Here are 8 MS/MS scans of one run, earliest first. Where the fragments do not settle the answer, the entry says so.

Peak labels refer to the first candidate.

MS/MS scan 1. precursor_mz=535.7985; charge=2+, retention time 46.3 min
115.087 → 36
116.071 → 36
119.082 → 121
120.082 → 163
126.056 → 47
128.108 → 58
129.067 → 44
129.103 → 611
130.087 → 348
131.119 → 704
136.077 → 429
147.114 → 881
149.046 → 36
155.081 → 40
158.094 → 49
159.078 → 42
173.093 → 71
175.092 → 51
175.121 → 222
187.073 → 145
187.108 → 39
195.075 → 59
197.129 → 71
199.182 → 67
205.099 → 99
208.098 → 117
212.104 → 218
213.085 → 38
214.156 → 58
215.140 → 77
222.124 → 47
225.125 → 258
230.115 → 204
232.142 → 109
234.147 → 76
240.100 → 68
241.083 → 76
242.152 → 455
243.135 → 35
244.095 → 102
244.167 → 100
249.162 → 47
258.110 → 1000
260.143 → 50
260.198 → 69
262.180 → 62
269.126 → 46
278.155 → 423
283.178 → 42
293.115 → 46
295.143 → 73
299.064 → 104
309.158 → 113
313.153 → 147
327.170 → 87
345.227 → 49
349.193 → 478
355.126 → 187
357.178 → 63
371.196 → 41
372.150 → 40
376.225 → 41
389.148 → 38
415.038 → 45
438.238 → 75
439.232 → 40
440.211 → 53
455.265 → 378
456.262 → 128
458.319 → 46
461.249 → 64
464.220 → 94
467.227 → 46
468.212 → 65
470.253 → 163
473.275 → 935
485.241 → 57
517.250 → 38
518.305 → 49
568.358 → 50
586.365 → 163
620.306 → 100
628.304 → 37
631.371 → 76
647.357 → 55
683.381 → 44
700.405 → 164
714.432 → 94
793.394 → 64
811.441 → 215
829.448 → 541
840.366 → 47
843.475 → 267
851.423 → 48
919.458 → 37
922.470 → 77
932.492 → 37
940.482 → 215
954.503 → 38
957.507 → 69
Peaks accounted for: none
Ranked matches: unassigned

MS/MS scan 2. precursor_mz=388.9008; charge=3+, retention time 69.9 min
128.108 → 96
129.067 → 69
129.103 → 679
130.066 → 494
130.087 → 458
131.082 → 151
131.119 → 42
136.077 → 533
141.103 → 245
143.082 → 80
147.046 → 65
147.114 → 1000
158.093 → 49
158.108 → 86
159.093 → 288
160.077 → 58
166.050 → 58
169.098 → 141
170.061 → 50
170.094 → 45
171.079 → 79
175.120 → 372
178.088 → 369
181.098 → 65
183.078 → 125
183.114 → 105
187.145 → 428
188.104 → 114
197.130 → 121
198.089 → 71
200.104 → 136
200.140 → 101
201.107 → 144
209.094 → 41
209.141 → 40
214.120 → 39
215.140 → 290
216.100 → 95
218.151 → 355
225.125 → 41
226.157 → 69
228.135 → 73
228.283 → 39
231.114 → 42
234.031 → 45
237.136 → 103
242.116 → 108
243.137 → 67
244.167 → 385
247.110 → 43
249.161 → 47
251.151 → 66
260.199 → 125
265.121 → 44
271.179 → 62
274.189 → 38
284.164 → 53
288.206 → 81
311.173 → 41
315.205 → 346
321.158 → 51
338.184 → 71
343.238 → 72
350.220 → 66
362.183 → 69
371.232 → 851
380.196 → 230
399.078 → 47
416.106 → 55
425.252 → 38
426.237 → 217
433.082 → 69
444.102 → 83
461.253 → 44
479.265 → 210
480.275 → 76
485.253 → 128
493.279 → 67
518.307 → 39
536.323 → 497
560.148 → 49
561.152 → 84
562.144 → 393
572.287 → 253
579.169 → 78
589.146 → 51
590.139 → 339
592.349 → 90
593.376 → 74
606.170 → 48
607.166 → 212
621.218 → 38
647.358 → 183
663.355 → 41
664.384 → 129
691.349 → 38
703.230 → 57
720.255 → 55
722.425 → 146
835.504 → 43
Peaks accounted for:
mz,ion
147.114,y1
244.167,y2
343.238,y3
593.376,y5
722.425,y6
835.504,y7
228.135,b2
129.103,y1-H2O
130.087,y1-NH3
226.157,y2-H2O
311.173,b3-H2O
200.140,a2
Ranked matches:
1) INTIEIHVPK picked at isotope +1 | 99%
Calculated monoisotopic mass: 1162.6710 Da

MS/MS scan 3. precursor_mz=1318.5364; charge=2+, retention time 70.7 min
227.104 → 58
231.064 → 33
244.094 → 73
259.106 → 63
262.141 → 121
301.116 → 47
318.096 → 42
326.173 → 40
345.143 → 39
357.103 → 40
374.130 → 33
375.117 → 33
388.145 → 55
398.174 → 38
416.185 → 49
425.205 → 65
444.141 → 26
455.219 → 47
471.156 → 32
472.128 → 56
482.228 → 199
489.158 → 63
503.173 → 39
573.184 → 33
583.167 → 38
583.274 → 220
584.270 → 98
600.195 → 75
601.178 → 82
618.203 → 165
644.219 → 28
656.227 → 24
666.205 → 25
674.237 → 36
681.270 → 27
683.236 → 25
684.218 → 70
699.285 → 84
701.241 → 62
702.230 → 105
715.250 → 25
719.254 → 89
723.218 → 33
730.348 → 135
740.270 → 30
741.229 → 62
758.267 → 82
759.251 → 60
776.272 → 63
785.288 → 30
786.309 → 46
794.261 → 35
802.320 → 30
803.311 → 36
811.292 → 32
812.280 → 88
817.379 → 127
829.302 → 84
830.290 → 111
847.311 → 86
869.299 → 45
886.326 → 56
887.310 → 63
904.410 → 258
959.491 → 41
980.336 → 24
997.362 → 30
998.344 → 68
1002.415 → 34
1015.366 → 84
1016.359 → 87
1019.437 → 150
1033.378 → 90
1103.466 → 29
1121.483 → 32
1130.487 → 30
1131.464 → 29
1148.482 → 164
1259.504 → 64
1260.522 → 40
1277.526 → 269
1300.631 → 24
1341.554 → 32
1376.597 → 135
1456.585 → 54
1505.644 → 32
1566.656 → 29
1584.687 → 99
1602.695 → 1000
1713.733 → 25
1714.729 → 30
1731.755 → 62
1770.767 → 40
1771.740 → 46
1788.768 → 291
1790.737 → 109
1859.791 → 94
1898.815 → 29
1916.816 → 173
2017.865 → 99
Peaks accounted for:
mz,ion
262.141,y2
425.205,y3
482.228,y4
583.274,y5
730.348,y6
817.379,y7
904.410,y8
1019.437,y9
1148.482,y10
1277.526,y11
1376.597,y12
1505.644,y13
1602.695,y14
1788.768,y16
1859.791,y17
1916.816,y18
2017.865,y19
1260.522,y24(2+)
231.064,b2
318.096,b3
375.117,b4
489.158,b5
618.203,b6
719.254,b7
776.272,b8
847.311,b9
1033.378,b11
1002.415,y9-NH3
1131.464,y10-NH3
1259.504,y11-H2O
1584.687,y14-H2O
1713.733,y15-H2O
1771.740,y16-NH3
1898.815,y18-H2O
357.103,b4-H2O
471.156,b5-H2O
472.128,b5-NH3
600.195,b6-H2O
601.178,b6-NH3
701.241,b7-H2O
702.230,b7-NH3
758.267,b8-H2O
759.251,b8-NH3
829.302,b9-H2O
830.290,b9-NH3
886.326,b10-H2O
887.310,b10-NH3
1015.366,b11-H2O
1016.359,b11-NH3
227.104,internal-EP
244.094,internal-NE
259.106,internal-SGN
301.116,internal-GNE
326.173,internal-PEV
345.143,internal-NET
374.130,internal-DSGN
455.219,internal-EPEV
699.285,internal-PEVEED
1714.729,y15-H2O 13C
Ranked matches:
1) DDSGNETGAGEPEVEEDSSFTGYDK picked at isotope +1 | 99%
Calculated monoisotopic mass: 2634.0365 Da

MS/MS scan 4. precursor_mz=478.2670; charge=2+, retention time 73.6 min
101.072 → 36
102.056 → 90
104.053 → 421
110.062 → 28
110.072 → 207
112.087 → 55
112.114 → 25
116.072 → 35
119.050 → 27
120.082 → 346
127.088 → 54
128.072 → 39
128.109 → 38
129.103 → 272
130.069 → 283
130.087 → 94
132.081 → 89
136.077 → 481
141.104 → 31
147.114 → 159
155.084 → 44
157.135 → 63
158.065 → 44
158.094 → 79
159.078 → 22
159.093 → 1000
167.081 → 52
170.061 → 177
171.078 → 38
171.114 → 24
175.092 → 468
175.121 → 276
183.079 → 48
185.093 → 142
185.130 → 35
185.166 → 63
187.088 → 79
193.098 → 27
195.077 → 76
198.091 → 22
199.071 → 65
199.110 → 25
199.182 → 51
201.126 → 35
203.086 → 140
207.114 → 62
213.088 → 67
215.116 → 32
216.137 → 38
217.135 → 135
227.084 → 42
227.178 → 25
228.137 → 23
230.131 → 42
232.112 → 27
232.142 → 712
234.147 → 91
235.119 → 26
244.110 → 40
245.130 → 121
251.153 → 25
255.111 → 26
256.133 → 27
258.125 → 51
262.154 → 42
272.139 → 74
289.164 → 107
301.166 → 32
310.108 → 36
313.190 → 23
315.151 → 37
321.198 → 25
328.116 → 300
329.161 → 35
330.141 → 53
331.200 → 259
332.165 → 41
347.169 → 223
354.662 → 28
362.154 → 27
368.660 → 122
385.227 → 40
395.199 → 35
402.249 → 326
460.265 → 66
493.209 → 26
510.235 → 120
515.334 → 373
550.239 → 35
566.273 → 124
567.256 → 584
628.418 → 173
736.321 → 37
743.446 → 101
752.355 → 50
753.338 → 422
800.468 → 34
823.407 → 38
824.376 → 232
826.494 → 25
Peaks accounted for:
mz,ion
175.121,y1
289.164,y2
402.249,y3
515.334,y4
628.418,y5
743.446,y6
800.468,y7
213.088,b2
328.116,b3
158.094,y1-NH3
272.139,y2-NH3
195.077,b2-H2O
310.108,b3-H2O
128.072,a1
185.093,a2
102.056,imm(E)
112.087,imm(R-NH3)
Ranked matches:
1) (+26.02)-EGDLLLNR | 85%
Calculated monoisotopic mass: 954.5134 Da

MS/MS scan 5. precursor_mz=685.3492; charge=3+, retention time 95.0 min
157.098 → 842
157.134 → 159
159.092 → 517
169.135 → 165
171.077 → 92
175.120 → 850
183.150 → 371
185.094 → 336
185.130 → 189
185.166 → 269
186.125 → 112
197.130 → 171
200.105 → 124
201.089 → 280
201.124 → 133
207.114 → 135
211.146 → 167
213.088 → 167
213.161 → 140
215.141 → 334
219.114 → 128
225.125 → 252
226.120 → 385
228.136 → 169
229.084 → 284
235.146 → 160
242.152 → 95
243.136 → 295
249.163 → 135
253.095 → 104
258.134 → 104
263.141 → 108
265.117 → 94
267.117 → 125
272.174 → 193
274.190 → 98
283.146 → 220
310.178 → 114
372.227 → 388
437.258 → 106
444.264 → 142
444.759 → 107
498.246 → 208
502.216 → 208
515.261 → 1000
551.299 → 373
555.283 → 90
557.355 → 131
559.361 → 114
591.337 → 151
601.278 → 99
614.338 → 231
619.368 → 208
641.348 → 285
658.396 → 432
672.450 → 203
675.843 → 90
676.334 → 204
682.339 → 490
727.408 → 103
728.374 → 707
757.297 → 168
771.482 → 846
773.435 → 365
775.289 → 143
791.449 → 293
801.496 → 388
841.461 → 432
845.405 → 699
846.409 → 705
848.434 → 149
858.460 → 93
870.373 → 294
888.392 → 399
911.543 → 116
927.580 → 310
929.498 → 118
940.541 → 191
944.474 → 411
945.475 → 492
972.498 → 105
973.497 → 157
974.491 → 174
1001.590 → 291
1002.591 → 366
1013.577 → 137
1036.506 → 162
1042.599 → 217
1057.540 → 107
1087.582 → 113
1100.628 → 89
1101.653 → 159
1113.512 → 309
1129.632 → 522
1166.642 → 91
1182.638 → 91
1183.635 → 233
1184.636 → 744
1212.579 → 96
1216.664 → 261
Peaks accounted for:
mz,ion
175.120,y1
515.261,y4
258.134,y4(2+)
728.374,y6
841.461,y7
888.392,b7
1113.512,b9
1212.579,b10
757.297,b6-H2O
Ranked matches:
1) EYMVHDLPQVLNVPQDR picked at isotope +1 | 90%
Calculated monoisotopic mass: 2052.0099 Da

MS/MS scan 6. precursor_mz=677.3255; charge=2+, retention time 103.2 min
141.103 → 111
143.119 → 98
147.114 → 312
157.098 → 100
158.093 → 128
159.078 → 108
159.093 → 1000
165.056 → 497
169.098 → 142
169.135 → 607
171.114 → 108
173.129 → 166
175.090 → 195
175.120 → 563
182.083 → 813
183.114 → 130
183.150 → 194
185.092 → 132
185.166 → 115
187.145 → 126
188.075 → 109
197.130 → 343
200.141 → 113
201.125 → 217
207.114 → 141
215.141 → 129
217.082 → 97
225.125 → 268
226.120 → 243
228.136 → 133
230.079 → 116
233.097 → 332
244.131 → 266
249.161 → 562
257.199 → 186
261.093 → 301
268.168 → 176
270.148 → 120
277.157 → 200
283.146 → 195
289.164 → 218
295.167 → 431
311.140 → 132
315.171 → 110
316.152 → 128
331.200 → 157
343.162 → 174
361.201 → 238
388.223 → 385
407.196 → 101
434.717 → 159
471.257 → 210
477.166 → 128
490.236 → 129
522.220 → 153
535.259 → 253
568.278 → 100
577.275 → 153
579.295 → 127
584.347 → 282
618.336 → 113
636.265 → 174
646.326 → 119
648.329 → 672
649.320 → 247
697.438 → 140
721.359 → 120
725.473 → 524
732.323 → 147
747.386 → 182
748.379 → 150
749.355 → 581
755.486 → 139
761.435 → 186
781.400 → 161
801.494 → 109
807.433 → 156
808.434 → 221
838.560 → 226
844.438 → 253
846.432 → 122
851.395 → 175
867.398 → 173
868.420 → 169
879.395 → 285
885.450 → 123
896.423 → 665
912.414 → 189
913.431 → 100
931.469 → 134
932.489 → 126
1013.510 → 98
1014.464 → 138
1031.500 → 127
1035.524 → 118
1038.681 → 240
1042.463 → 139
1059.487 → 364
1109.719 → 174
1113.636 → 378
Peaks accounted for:
mz,ion
182.083,y1
295.167,y2
407.196,b3
522.220,b4
636.265,b5
749.355,b6
896.423,b7
1059.487,b8
277.157,y2-H2O
732.323,b6-NH3
879.395,b7-NH3
1042.463,b8-NH3
721.359,a6
Ranked matches:
1) YDKDNLFYIY | 99%
Calculated monoisotopic mass: 1352.6289 Da

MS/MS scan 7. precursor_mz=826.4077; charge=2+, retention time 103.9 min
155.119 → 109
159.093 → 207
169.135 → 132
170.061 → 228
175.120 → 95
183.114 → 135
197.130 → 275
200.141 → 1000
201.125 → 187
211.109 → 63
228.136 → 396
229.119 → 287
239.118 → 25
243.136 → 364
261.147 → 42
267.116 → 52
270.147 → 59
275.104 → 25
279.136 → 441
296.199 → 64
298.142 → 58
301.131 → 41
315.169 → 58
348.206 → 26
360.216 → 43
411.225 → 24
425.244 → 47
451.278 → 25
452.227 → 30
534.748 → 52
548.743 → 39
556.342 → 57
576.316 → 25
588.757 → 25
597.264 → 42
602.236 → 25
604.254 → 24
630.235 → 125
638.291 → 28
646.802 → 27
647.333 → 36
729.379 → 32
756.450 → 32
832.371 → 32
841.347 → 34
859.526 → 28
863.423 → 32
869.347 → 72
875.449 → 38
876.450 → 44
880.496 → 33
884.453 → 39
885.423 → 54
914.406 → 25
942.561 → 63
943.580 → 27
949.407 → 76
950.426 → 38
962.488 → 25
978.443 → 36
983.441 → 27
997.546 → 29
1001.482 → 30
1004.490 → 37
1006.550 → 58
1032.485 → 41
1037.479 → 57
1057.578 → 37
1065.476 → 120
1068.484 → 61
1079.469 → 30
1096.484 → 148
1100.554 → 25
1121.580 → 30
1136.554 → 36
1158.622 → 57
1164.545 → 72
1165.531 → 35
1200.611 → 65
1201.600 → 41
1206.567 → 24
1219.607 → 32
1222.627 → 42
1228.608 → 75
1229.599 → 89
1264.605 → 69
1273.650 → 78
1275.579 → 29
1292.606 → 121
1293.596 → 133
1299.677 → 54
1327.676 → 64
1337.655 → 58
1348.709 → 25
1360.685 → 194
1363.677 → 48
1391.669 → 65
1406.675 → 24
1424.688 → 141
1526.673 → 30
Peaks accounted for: none
Ranked matches: no confident match

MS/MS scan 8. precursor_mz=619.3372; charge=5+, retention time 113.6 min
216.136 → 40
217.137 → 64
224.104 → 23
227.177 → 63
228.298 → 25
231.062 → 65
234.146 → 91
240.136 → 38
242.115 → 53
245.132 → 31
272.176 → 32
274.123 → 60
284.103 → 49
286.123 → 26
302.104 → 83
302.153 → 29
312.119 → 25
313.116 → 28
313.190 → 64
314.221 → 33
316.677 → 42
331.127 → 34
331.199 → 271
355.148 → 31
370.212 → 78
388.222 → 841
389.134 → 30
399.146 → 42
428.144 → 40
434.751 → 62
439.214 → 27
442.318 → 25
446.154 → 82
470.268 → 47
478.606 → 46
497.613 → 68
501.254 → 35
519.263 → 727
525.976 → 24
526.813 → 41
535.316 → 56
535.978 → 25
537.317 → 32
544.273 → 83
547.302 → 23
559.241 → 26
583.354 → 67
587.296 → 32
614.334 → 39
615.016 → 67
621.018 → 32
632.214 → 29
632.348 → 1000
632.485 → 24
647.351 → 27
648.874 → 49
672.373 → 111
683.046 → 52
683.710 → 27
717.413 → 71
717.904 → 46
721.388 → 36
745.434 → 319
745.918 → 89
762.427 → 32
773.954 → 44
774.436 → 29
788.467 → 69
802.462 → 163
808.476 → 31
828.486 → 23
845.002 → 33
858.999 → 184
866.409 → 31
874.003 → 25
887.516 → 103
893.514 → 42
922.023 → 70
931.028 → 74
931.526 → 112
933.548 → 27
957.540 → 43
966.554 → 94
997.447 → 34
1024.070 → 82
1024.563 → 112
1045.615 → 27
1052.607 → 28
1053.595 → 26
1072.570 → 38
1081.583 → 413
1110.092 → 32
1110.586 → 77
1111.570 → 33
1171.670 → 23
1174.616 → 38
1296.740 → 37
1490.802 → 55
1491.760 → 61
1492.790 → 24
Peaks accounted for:
mz,ion
234.146,y2
331.199,y3
388.222,y4
519.263,y5
632.348,y6
316.677,y6(2+)
745.434,y7
231.062,b2
544.273,b4
672.373,b5
434.751,b7(2+)
470.268,b8(2+)
1052.607,b9
526.813,b9(2+)
583.354,b10(2+)
1296.740,b11
648.874,b11(2+)
717.413,b12(2+)
478.606,b12(3+)
745.918,b13(2+)
497.613,b13(3+)
802.462,b14(2+)
858.999,b15(2+)
887.516,b16(2+)
931.028,b17(2+)
621.018,b17(3+)
966.554,b18(2+)
1024.070,b19(2+)
683.046,b19(3+)
1081.583,b20(2+)
721.388,b20(3+)
1174.616,b21(2+)
216.136,y2-H2O
313.190,y3-H2O
370.212,y4-H2O
501.254,y5-H2O
614.334,y6-H2O
922.023,b17-H2O(2+)
957.540,b18-H2O(2+)
1072.570,b20-H2O(2+)
217.137,internal-LM-CO
224.104,internal-GPS-H2O
227.177,internal-LL
242.115,internal-GPS
245.132,internal-LM
286.123,internal-MGP
302.153,internal-LMG
314.221,internal-K(+57.02)K
331.127,internal-GSAD
389.134,internal-SADD
439.214,internal-LMHG
442.318,internal-K(+57.02)KK
931.526,b17(2+) 13C
1024.563,b19(2+) 13C
Ranked matches:
1) DDK(+57.02)KKPVALLMHGLLGSADDWLLMGPSK | 35%
2) DDKK(+57.02)KPVALLMHGLLGSADDWLLMGPSK | 30%
3) DDKKK(+57.02)PVALLMHGLLGSADDWLLMGPSK | 5%
Too few site-determining ions to place the modification firmly.

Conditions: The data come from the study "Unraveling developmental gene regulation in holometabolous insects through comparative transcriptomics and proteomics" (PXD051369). Origin (species): Bombyx mori. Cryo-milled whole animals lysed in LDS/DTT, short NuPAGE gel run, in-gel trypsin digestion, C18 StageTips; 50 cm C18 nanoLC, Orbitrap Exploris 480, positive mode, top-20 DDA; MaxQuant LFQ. Sample conditions: material: whole animal; time: egg, freshly laid (white); stage: egg. enzyme=trypsin. Instrument = Orbitrap Exploris 480; fragmentation = HCD.